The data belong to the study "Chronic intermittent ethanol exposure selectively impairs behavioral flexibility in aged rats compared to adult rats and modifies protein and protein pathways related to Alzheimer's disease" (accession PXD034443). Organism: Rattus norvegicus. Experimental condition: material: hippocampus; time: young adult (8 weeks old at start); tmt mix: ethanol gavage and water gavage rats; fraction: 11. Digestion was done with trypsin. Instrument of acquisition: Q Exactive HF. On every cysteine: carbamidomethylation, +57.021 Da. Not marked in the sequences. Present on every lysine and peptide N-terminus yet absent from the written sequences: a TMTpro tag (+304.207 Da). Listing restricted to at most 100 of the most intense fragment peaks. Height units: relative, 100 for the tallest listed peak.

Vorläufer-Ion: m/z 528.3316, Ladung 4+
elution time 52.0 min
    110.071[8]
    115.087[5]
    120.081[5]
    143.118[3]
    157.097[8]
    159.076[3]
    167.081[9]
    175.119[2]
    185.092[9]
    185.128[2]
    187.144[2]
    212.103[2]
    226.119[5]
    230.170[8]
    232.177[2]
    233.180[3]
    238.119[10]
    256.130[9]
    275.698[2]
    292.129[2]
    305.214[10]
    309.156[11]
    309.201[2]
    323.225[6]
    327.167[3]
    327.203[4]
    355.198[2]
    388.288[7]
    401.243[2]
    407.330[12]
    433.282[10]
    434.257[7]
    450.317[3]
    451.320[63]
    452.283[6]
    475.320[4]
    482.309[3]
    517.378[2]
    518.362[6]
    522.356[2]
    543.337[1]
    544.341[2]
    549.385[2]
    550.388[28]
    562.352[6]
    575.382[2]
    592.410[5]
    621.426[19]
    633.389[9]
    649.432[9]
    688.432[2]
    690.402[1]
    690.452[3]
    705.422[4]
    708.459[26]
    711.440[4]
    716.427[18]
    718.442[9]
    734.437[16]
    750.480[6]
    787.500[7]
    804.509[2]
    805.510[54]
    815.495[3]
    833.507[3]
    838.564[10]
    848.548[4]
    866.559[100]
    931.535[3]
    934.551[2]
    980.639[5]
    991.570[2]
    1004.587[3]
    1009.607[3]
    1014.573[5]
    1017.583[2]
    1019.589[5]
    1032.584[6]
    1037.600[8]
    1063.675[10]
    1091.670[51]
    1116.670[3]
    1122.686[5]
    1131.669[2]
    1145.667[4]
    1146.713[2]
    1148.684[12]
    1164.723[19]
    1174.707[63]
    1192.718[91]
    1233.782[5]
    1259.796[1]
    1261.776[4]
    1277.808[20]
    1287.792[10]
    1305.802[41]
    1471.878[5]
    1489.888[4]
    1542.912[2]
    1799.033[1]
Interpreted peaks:
157.097  int. PS-CO
159.076  int. SA
167.081  int. PS-H2O
185.092  int. PS
226.119  int. PQ
238.119  int. PSA-H2O
256.130  int. PSA
275.698  y2^2
305.214  intact tag
309.156  int. PQT-H2O
327.167  int. PQT
355.198  int. PSAV
434.257  b1
451.320  y1
482.309  b3^2
550.388  y2
621.426  y3
690.452  y4-H2O
708.459  y4
787.500  y5-H2O
805.510  y5
838.564  a2
848.548  b2-H2O
866.559  b2
1063.675  a4
1091.670  b4
1164.723  a5
1174.707  b5-H2O
1192.718  b5
1277.808  a6
1287.792  b6-H2O
1305.802  b6
1471.878  b8-H2O
1489.888  b8
1542.912  b9-H2O
Peptide: EKPQTLPSAVK - 0.99
Modified residues: only the fixed ones | Molecular formula: C77[13C]21H167N17[15N]6O26 | Theoretical neutral mass: 2109.2979 Da | Protein's organism: Rattus norvegicus | Observed mass: 2109.297 Da | Residues the ladder does not order: none